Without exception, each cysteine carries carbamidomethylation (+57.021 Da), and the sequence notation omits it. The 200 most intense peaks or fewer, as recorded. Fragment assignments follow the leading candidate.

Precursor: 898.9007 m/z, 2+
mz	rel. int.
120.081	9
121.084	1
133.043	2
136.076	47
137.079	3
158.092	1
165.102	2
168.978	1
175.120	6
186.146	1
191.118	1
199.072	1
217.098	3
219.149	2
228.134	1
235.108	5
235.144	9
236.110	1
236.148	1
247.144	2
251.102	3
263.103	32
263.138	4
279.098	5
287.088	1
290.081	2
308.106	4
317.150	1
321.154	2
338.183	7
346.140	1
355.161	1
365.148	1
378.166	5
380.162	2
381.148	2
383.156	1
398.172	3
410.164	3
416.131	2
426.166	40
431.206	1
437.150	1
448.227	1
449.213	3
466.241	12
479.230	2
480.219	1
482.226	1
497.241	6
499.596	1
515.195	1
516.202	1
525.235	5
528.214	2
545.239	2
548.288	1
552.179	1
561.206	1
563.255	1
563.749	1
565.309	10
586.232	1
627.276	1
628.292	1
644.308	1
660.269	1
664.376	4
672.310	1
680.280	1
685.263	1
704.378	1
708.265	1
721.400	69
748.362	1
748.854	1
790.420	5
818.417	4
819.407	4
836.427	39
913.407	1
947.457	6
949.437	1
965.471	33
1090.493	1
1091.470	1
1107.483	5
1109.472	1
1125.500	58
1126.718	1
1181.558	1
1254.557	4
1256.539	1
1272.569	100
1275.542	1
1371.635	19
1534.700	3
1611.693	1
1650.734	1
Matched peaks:
175.120,y(1)+
338.183,y(2)+
466.241,y(3)+
565.309,y(4)+
664.376,y(5)+
721.400,y(6)+
836.427,y(7)+
965.471,y(8)+
1125.500,y(9)+
563.255,y(9)++
1272.569,y(10)+
1371.635,y(11)+
1534.700,y(12)+
263.103,b(2)+
426.166,b(3)+
525.235,b(4)+
672.310,b(5)+
158.092,y(1)-NH3+
321.154,y(2)-NH3+
449.213,y(3)-NH3+
548.288,y(4)-NH3+
704.378,y(6)-NH3+
819.407,y(7)-NH3+
947.457,y(8)-H2O+
1107.483,y(9)-H2O+
1254.557,y(10)-H2O+
235.108,a(2)+
398.172,a(3)+
497.241,a(4)+
644.308,a(5)+
219.149,internal VF-CO
228.134,internal VQ
235.144,internal YV-CO
247.144,internal VF
251.102,internal DY-CO
263.138,internal YV
279.098,internal DY
290.081,internal CE
308.106,internal FC
378.166,internal DYV
437.150,internal FCE
552.179,internal FCEN[Deamidated]
120.081,imm F
133.043,imm C(cam)
136.076,imm Y
121.084,imm F isotope
137.079,imm Y isotope
236.110,a(2)+ isotope
236.148,internal YV-CO isotope
Rank 1: FDYVFCEN[Deamidated]GVVQYR
Confidence in the match: 99%
Other possibilities: nothing close
Theoretical neutral mass: 1795.7876 Da | Cleavages seen: 12 of 13 | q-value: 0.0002 | From protein: Phosphomannomutase (LOC113508098, A0A7E5X131) | Residues: 66-79 | Precursor neutral mass: 1795.787 Da | Residues the ladder does not order: F1-D2

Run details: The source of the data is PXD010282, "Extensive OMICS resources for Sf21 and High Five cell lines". Organisms in this study: Spodoptera frugiperda and Trichoplusia ni. Conditions of this sample: strain: High Five; material: cells; extract: tryptic peptides, high pH reversed-phase prefractionated; method: MaxQuant Andromeda peak list, HCD FTMS. enzyme=trypsin. Note that fragments of known charge are reported as if singly charged.